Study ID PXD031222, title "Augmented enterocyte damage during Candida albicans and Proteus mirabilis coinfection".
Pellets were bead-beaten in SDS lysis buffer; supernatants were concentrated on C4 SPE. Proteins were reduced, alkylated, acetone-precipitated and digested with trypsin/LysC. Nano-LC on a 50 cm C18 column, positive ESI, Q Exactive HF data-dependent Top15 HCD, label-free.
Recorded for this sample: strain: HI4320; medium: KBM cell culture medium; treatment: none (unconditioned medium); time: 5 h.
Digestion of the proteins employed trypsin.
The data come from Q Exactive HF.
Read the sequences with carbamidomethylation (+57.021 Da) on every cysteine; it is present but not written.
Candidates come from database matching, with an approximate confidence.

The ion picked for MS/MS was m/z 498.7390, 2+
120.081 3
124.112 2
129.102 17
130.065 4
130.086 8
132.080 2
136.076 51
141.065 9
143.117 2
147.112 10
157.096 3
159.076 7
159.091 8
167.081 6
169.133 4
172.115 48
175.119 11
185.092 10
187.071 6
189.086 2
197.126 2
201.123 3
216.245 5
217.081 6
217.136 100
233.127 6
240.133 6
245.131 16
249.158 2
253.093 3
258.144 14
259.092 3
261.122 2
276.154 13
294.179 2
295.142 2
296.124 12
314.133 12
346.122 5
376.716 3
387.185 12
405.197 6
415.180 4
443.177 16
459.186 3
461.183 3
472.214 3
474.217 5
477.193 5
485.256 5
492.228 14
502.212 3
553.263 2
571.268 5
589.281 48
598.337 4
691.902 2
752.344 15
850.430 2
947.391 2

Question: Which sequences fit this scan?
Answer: MLYPSEEK
Probability: 0.99

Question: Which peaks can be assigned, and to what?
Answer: {"y1-H2O": 129.102, "y1-NH3": 130.086, "imm. Y": 136.076, "y1": 147.112, "internal PS-CO": 157.096, "internal PS-H2O": 167.081, "internal PS": 185.092, "internal SE-CO": 189.086, "internal SE": 217.081, "a2": 217.136, "internal YP-CO": 233.127, "b2": 245.131, "y2-H2O": 258.144, "internal EE": 259.092, "internal YP": 261.122, "y2": 276.154, "y5^2": 295.142, "internal PSE-H2O": 296.124, "internal PSE": 314.133, "internal SEE": 346.122, "y3-H2O": 387.185, "y3": 405.197, "internal PSEE": 443.177, "y4-H2O": 474.217, "internal YPSE": 477.193, "y4": 492.228, "y5-H2O": 571.268, "y5": 589.281, "y6": 752.344}

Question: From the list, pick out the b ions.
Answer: b2.

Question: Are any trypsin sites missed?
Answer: None present.